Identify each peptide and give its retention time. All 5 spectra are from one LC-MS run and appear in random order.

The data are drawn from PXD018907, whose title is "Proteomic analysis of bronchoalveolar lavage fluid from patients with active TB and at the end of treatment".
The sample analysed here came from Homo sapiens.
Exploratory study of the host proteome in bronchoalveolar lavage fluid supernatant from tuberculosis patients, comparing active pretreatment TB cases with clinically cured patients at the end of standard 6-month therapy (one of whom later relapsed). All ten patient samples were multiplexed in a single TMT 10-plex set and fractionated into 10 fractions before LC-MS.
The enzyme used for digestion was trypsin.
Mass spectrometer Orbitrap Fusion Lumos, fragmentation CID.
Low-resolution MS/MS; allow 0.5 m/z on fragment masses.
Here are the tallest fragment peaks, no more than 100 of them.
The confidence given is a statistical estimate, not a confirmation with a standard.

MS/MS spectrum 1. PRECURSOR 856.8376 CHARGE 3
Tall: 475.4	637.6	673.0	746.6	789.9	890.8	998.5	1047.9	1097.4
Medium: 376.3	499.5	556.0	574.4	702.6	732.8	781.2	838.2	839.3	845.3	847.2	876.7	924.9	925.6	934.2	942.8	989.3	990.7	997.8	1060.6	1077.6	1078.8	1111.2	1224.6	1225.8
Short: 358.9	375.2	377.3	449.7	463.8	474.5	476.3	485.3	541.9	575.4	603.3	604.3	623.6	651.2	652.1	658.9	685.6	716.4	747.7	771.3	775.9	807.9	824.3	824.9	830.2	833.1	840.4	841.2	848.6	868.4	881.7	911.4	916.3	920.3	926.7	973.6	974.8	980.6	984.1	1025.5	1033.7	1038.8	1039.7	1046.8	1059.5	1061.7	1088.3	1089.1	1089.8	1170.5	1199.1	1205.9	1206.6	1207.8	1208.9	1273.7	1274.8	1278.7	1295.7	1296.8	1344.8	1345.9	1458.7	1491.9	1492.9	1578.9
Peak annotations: 376.3: y1 +K(tmt), 475.4: y2 +V, 574.4: y3 +V, 702.6: y4 +Q, 876.7: y6 +SS, 990.7: y7 +N, 1077.6: y8 +S, 1224.6: y9 +F, 1295.7: y10 +A, 716.4: b2 +(tmt)-EK(tmt), 997.8: b5 +PLA, 499.5: b5++, 556.0: b6++ +L, 1273.7: b7 +Y, 637.6: b7++, 1344.8: b8 +A, 673.0: b8++, 1491.9: b9 +F, 746.6: b9++, 789.9: b10++ +S, 847.2: b11++ +N, 890.8: b12++ +S, 934.2: b13++ +S, 998.5: b14++ +Q, 1047.9: b15++ +V, 1097.4: b16++ +V, 685.6: y4-NH3, 973.6: y7-NH3, 1060.6: y8-NH3, 781.2: b10-H2O++, 838.2: b11-H2O++, 989.3: b14-H2O++, 377.3: y1 isotope, 476.3: y2 isotope, 575.4: y3 isotope, 1061.7: y8-NH3 isotope, 1078.8: y8 isotope, 1225.8: y9 isotope, 1274.8: b7 isotope, 1296.8: y10 isotope, 1345.9: b8 isotope, 1492.9: b9 isotope
ID: (tmt)-EK(tmt)PLALYAFSNSSQVVK(tmt)
How sure: 0.99
Eluted at 79.1 min

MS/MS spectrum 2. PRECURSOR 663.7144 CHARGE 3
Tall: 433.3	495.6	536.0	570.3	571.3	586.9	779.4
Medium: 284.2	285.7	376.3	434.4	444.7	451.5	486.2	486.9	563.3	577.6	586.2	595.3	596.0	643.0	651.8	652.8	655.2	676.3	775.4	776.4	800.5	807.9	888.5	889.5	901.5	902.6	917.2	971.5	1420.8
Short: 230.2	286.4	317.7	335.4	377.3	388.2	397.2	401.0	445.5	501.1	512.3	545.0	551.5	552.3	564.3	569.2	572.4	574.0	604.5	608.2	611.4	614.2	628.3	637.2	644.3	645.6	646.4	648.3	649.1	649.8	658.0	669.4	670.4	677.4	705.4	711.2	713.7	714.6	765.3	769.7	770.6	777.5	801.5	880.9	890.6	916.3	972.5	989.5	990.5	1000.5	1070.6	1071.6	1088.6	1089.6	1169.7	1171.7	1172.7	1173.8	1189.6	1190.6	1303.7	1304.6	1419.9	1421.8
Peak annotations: 376.3: y1 +K(tmt), 433.3: y2 +G, 570.3: y3 +H, 285.7: y3++, 669.4: y4 +V, 800.5: y5 +M, 901.5: y6 +T, 451.5: y6++, 1000.5: y7 +V, 551.5: y8++ +T, 563.3: b3 +(tmt)-SMD, 676.3: b4 +I, 775.4: b5 +V, 888.5: b6 +L, 444.7: b6++, 989.5: b7 +T, 495.6: b7++, 1088.6: b8 +V, 1189.6: b9 +T, 595.3: b9++, 1419.9: b11 +MV, 779.4: b12++ +H, 807.9: b13++ +G, 971.5: b7-H2O, 486.2: b7-H2O++, 1070.6: b8-H2O, 536.0: b8-H2O++, 1171.7: b9-H2O, 651.8: b10-H2O++, 377.3: y1 isotope, 434.4: y2 isotope, 564.3: b3 isotope, 571.3: y3 isotope, 677.4: b4 isotope, 776.4: b5 isotope, 801.5: y5 isotope, 889.5: b6 isotope, 902.6: y6 isotope
ID: (tmt)-SMDIVLTVTMVHGK(tmt)
How sure: 0.99
Eluted at 84.3 min

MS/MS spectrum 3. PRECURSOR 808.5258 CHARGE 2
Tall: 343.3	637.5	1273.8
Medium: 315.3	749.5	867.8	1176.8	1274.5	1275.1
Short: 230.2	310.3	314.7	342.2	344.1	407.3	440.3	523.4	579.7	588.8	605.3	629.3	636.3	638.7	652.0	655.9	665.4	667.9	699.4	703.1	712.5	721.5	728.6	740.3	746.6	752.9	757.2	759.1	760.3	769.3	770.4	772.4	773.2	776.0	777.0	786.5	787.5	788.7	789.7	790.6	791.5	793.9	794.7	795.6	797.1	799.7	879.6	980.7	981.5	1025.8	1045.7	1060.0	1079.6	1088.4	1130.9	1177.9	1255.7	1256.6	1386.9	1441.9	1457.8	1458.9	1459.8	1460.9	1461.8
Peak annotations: 867.8: y8, 980.7: y9 +I, 1079.6: y10 +V, 1176.8: y11 +P, 588.8: y11++, 1273.8: y12 +P, 637.5: y12++, 343.3: b1 +(tmt)-L, 636.3: b4 +PPV, 749.5: b5 +I, 342.2: y3-NH3, 315.3: a1, 799.7: prec-H2O++, 981.5: y9 isotope, 1177.9: y11 isotope
ID: (tmt)-LPPVIPAQIVIAR
How sure: 0.99
Eluted at 94.9 min

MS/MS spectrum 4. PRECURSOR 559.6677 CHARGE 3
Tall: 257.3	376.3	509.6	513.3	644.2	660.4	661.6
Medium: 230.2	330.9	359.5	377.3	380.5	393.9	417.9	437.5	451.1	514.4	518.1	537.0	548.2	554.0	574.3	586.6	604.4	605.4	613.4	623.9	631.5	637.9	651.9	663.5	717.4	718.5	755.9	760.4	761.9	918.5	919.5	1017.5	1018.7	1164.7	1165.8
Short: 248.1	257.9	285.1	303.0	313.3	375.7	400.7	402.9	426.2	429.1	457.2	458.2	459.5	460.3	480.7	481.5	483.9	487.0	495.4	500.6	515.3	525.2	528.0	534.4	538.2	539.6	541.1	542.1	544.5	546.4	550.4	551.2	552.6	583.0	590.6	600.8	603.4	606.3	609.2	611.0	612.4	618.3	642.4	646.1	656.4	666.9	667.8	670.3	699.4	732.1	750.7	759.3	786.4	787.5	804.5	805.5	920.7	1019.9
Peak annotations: 376.3: y1 +K(tmt), 513.3: y2 +H, 257.3: y2++, 660.4: y3 +F, 330.9: y3++, 380.5: y4++ +V, 437.5: y5++ +N, 480.7: y6++ +S, 611.0: y8++ +FL, 457.2: b2 +(tmt)-NL, 604.4: b3 +F, 717.4: b4 +L, 804.5: b5 +S, 918.5: b6 +N, 1017.5: b7 +V, 509.6: b7++, 1164.7: b8 +F, 651.9: b9++ +H, 699.4: b4-H2O, 393.9: b5-H2O++, 554.0: prec-H2O+++, 377.3: y1 isotope, 458.2: b2 isotope, 514.4: y2 isotope, 605.4: b3 isotope, 718.5: b4 isotope, 805.5: b5 isotope
ID: (tmt)-NLFLSNVFHK(tmt)
How sure: 0.99
Eluted at 81.3 min

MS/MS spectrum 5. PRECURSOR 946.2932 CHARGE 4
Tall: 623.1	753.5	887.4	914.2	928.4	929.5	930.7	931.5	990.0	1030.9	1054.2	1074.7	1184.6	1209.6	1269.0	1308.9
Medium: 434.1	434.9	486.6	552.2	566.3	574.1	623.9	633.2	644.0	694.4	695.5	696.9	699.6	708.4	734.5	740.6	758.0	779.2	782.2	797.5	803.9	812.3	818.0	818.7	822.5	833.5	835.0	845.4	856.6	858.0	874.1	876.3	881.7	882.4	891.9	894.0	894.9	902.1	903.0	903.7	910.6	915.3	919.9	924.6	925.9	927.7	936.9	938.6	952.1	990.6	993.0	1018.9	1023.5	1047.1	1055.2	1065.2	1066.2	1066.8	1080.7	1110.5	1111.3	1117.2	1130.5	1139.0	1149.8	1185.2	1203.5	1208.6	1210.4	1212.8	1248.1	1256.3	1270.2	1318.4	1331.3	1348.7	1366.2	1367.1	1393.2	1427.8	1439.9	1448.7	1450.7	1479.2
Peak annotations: 734.5: y5, 833.5: y6 +V, 930.7: y7 +P, 1074.7: y16++, 1269.0: y19++ +FLE, 1117.2: y24+++, 696.9: b8++, 753.5: b9++ +L, 818.0: b10++ +E, 990.0: b13++ +QSE, 1054.2: b14++ +Q, 1184.6: b16++ +LF, 1212.8: b17++ +G, 1248.1: b18++ +A
ID: (tmt)-GFPIK(tmt)EDFLEQSEQLFGAK(tmt)PVSLTGK(tmt)
How sure: 0.99
Eluted at 102.8 min